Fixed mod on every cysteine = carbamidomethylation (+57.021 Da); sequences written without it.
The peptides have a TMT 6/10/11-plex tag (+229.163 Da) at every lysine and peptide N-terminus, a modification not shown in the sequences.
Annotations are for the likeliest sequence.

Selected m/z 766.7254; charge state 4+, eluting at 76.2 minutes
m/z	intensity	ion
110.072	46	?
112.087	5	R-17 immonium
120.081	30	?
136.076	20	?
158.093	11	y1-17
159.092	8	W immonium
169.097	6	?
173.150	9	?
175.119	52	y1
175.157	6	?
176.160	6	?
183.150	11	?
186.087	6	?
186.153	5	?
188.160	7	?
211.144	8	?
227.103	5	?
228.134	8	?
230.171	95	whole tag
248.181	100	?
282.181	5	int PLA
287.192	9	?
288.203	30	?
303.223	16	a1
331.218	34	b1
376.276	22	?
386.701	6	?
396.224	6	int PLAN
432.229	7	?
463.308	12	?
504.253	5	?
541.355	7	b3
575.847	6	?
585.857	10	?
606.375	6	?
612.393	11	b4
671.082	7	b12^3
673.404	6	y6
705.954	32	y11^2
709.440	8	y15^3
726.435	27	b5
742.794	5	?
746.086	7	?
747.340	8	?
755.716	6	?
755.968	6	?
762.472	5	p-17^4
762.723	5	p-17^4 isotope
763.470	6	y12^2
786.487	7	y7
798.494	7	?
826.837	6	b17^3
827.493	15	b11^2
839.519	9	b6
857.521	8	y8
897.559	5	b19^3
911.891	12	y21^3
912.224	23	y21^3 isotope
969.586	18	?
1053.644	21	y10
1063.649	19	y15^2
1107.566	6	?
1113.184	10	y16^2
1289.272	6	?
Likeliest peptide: TPLANIVGWKDKPVALSIVQAR 0.99
Modified residues: only the fixed ones | Intensity explained: 51% | Cleavages seen: 15 of 21 | Taxon: Synechococcus elongatus

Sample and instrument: Source species: Synechococcus elongatus PCC 7942 = FACHB-805. The sample: strain: PCC 7942; method: TMT labelling, nanoLC-MS/MS Q Exactive HF-X, HCD DDA; mixed conditions: uninduced, 2 h induced, 4 h induced degron system (3 replicates each). Digestion: trypsin.